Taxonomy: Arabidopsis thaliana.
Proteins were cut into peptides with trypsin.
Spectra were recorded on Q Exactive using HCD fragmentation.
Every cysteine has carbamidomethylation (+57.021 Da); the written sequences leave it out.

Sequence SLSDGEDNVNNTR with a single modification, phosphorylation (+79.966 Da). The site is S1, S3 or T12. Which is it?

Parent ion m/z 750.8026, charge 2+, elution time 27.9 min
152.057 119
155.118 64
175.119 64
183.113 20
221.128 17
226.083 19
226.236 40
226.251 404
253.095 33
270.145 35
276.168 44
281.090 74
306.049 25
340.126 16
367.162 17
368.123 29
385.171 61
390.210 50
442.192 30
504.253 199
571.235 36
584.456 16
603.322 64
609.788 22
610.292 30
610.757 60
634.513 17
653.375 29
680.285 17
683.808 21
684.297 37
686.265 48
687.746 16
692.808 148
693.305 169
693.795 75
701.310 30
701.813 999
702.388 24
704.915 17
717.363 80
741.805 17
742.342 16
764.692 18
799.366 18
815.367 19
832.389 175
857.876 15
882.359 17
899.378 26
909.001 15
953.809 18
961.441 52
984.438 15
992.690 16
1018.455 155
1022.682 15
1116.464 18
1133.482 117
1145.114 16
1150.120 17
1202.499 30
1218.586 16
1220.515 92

The signal assigned to b2 at 281.090, y11++ at 610.757 and y11 at 1220.515 is compatible with S1 and not with S3. When tested against y4 at 504.253, y7 at 832.389 and y9 at 1018.455, the placement at S1 holds and the placement at T12 does not. site: S1 | peptide: S[+79.9663]LSDGEDNVNNTR.

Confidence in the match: 99%
Interpreted peaks: y1 +R 175.119, y2 +T 276.168, y3 +N 390.210, y4 +N 504.253, y5 +V 603.322, y6 +N 717.363, y7 +D 832.389, y8 +E 961.441, y9 +G 1018.455, y10 +D 1133.482, y11 +S 1220.515, y11++ 610.757, b2 +S[+79.9663]L 281.090, b3 +S 368.123, y7-NH3 815.367, y10-NH3 1116.464, y11-H2O 1202.499, b2-H3PO4 183.113, b3-H3PO4 270.145, b4-H3PO4 385.171, b5-H3PO4 442.192, b6-H3PO4 571.235, b7-H3PO4 686.265, b9-H3PO4 899.378, a2 253.095, a3 340.126, precursor-H3PO4++ 701.813